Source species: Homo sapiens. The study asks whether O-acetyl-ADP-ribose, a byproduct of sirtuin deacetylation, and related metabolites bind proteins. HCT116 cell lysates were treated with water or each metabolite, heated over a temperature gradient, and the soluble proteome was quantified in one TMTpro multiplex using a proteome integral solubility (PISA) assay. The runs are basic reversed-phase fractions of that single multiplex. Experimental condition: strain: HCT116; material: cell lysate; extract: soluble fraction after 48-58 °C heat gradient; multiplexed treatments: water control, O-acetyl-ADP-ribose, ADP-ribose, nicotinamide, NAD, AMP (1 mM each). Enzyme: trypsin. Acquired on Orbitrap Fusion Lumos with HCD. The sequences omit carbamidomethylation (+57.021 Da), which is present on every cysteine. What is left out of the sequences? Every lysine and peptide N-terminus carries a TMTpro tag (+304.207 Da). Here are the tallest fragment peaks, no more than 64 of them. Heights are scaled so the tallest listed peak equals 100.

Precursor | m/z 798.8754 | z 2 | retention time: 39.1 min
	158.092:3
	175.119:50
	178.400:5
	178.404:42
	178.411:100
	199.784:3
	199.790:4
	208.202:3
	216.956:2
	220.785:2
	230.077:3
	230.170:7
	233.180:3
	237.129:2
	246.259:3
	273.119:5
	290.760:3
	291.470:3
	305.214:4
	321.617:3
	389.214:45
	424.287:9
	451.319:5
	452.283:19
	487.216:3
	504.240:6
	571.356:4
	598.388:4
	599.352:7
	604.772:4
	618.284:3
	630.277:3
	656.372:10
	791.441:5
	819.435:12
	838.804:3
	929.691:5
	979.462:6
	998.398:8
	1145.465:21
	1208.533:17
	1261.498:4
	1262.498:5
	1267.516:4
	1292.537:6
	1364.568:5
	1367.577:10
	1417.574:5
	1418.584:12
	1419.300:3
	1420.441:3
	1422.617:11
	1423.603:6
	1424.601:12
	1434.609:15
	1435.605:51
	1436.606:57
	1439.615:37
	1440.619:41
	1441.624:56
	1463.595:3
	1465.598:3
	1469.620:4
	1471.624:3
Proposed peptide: FFGYCNDVDR
Estimated confidence: confident
Modified residues: only the fixed ones; Calculated mass: 1595.7363 Da; Intensity explained: 29%; Bonds covered: 8 of 9; From protein: COX assembly mitochondrial protein 2 homolog (CMC2, Q9NRP2); Precursor neutral mass: 1595.736 Da; Order not shown by the fragments: V8-D9
Fragment matches: 175.12 y(1), 389.21 y(3), 504.24 y(4), 618.28 y(5), 998.40 y(8), 1145.47 y(9), 452.28 b(1), 599.35 b(2), 656.37 b(3), 819.44 b(4), 979.46 b(5), 1208.53 b(7), 158.09 y(1)-NH3, 273.12 y(2)-NH3, 487.22 y(4)-NH3, 424.29 a(1), 571.36 a(2), 791.44 a(4), 305.21 cleaved tag